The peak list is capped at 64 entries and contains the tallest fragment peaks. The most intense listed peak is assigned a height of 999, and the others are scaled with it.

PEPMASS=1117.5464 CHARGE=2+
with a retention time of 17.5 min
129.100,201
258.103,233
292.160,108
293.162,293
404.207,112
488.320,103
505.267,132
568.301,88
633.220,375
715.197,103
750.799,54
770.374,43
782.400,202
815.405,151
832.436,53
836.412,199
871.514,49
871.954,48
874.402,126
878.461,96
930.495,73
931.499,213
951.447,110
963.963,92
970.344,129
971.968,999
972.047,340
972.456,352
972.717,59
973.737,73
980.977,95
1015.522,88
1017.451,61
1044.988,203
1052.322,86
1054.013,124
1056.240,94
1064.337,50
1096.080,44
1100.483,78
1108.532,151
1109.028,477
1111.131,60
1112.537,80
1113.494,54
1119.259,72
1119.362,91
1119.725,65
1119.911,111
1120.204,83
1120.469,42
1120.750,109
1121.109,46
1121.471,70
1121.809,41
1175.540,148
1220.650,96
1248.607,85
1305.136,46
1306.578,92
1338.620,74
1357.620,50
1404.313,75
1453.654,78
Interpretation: YKPVTNQVEC[Carbamidomethyl]HPYLTQEK
Chance of being right: 90%
Modified residues: carbamidomethylation on C10 | Elemental formula: C99H152N26O31S | Calculated mass: 2233.0838 Da | Precursor error: -2.5 ppm | Cleavages seen: 8 of 17 | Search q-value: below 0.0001 | Observed mass: 2233.078 Da | Order taken from the database: Y1-K2, P3-V8, Y13-L14, Q16-K18
Assigned peaks:
y1-H2O 129.100
b2 292.160
y3 404.207
y4 505.267
y7 878.461
b8 930.495
y16++ 971.968
y8 1015.522
prec-H2O++ 1108.532
prec-NH3++ 1109.028
y9 1175.540
b11-H2O 1338.620
b12 1453.654

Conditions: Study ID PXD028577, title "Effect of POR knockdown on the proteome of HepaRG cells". Source species: Homo sapiens. Sample conditions: strain: HepaRG; material: differentiated HepaRG cells; genotype: vector control. enzyme=trypsin. Instrument for these spectra: 6550 iFunnel Q-TOF LC/MS.